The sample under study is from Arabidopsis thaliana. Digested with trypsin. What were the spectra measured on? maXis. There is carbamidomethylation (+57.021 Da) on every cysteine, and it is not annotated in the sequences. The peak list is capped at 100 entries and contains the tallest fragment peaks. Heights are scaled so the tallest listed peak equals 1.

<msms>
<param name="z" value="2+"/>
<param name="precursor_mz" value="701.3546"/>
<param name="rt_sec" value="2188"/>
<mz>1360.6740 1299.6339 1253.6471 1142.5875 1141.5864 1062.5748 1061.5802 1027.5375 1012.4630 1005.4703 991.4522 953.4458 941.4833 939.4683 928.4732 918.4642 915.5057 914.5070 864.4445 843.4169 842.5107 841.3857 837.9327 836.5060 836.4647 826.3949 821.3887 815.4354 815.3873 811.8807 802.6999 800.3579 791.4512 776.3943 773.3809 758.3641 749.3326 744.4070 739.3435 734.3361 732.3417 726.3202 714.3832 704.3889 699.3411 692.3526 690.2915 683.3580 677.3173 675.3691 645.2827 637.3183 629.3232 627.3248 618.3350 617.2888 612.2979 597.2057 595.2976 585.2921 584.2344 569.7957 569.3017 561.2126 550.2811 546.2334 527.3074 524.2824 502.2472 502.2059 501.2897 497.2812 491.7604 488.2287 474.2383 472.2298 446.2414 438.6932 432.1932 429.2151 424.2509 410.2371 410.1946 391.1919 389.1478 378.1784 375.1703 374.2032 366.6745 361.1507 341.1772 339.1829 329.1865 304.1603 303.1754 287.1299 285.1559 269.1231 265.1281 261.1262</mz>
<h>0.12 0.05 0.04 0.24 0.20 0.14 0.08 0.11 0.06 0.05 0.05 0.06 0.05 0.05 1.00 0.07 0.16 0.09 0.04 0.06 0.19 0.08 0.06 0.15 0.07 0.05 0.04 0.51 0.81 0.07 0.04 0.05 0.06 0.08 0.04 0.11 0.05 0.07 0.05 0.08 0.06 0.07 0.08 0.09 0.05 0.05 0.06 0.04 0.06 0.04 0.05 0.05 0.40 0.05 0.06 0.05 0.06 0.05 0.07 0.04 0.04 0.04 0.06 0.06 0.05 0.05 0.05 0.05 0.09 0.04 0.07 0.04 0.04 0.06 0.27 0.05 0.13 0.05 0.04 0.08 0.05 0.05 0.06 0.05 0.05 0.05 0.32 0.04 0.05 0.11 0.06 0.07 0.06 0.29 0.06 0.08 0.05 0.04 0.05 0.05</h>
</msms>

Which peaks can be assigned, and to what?
304.1603 (y2), 629.3232 (y5), 758.3641 (y6), 815.3873 (y7), 928.4732 (y8), 1027.5375 (y9), 1141.5864 (y10), 261.1262 (b2), 375.1703 (b3), 474.2383 (b4), 773.3809 (b7), 287.1299 (y2-NH3), 612.2979 (y5-NH3), 410.2371 (b4-CH4SO), 569.3017 (b5-H2O), 627.3248 (b6-NH3), 446.2414 (a4), 692.3526 (precursor-H2O 2+), 361.1507 (int(M[Oxidation]NV)), 1142.5875 (y10 isotope)

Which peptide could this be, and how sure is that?
IM[Oxidation]NVLGEPIDER
Match probability: 99%